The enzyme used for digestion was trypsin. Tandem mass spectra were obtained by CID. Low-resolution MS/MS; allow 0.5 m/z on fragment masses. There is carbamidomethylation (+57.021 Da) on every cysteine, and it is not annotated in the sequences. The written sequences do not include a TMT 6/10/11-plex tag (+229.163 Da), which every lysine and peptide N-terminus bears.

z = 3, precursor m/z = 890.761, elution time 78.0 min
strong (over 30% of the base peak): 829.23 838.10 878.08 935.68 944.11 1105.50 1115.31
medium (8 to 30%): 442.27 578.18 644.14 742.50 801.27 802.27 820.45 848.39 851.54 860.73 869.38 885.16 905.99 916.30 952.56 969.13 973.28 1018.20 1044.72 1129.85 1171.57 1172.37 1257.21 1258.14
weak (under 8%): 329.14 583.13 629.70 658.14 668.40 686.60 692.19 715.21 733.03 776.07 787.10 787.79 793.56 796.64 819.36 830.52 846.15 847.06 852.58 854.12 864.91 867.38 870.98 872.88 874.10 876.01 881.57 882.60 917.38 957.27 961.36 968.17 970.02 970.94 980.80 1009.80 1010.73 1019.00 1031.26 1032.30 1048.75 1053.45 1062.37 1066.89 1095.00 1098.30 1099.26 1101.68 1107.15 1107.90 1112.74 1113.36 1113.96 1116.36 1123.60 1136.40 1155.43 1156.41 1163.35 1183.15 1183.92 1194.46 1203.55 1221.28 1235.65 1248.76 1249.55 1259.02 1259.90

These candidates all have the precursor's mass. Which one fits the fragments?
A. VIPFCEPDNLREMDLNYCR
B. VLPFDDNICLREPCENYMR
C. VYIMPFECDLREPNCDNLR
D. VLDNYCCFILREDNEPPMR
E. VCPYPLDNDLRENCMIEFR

VLPFDDNICLREPCENYMR, listed as B. b and y ions matched to peaks: 13 for A, 20 for B, 7 for C, 7 for D and 9 for E.

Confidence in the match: high, 99%
Labelled peaks: 583.13 y4; 969.13 y7; 1098.30 y8; 878.08 y13^2; 935.68 y14^2; 1115.31 y17^2; 1171.57 y18^2; 329.14 b1; 442.27 b2; 801.27 b5; 916.30 b6; 851.54 b12^2; 1044.72 b15^2; 802.27 b5 isotope; 917.38 b6 isotope; 970.02 y7 isotope